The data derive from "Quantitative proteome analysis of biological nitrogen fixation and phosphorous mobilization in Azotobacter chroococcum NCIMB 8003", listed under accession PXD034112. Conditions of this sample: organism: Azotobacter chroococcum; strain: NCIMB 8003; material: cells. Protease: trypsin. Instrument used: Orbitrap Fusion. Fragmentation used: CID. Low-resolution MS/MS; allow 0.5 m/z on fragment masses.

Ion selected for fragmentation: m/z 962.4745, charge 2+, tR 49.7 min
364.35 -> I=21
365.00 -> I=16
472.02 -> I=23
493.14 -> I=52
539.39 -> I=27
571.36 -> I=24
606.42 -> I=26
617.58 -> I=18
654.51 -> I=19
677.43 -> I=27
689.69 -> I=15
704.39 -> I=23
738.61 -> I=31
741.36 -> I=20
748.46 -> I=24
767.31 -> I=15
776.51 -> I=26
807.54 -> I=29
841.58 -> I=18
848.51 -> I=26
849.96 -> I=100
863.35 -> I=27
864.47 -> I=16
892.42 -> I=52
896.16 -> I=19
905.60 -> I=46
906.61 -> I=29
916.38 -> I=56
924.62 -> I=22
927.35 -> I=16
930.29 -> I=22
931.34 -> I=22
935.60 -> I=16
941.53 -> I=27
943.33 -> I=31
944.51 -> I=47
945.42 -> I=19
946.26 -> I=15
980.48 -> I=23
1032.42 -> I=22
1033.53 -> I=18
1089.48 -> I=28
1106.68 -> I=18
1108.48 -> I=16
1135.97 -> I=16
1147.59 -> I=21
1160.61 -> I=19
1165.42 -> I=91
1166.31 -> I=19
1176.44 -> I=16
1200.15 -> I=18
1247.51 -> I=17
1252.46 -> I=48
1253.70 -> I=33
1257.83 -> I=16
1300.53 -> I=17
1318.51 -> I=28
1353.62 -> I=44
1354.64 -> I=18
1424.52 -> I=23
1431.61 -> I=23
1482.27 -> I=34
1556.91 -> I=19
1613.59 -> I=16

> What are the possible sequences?
VVIMGATSGDTGSAAIEGC[Carbamidomethyl]K
P(correct): 99%

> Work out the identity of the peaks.
364.35 (y3), 493.14 (y4), 571.36 (b6), 606.42 (y5), 654.51 (b7-H2O), 677.43 (y6 or y14++), 741.36 (b8-H2O or y16++), 748.46 (y7), 863.35 (y18++), 892.42 (y9), 1032.42 (b11), 1033.53 (b11 M+1), 1089.48 (b12), 1108.48 (y11), 1165.42 (y12), 1166.31 (y12 M+1), 1176.44 (b13), 1247.51 (b14), 1252.46 (y13), 1300.53 (b15-H2O), 1318.51 (b15), 1353.62 (y14), 1354.64 (y14 M+1), 1424.52 (y15), 1431.61 (b16)

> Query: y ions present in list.
y3, y4, y5, y7, y9, y11, y12, y13, y14, y15 and y18.